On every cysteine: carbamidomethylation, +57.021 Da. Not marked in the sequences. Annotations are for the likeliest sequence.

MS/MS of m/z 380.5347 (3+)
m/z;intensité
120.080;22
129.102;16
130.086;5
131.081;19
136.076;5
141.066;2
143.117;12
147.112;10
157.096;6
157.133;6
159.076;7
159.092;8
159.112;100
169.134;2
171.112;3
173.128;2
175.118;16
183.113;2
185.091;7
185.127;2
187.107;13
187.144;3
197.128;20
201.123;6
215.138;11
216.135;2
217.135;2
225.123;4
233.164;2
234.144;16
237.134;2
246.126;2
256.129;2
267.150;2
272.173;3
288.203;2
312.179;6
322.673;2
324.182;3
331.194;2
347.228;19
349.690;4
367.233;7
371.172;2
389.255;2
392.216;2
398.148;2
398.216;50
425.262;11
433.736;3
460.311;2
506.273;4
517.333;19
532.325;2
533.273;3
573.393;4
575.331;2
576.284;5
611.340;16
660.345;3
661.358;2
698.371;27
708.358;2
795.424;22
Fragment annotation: 175.118 (y1), 312.179 (y2), 425.262 (y3), 611.340 (y4), 698.371 (y5), 349.690 (y5++), 795.424 (y6), 398.216 (y6++), 433.736 (y7++), 187.107 (b2), 256.129 (b3-H2O), 159.112 (a2), 131.081 (internal SA-CO), 141.066 (internal SA-H2O), 157.096 (internal PS-CO), 159.076 (internal SA), 185.091 (internal PS), 371.172 (internal PSW), 159.092 (immonium W)
Peptide candidates:
1. SVSAPSWLHR, probability 0.99
Mods: none
Calculated monoisotopic mass: 1138.5883 Da
Precursor mass error: -5.3 ppm
Cleavages seen: 8 of 9
Protein: Vigilin (Hdlbp, G3H4V0)
Protein's organism: Cricetulus griseus
Cleavage: one end was not made by the enzyme

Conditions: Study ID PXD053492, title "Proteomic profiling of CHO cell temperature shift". Species: Cricetulus griseus. Recorded for this sample: strain: CHO-K1 (monoclonal antibody producing); material: cells; medium: SFM-II; treatment: temperature shift to 31 °C. The protein sample was treated with trypsin for digestion. The mass spectrometer used was Orbitrap Eclipse, with HCD as the fragmentation method.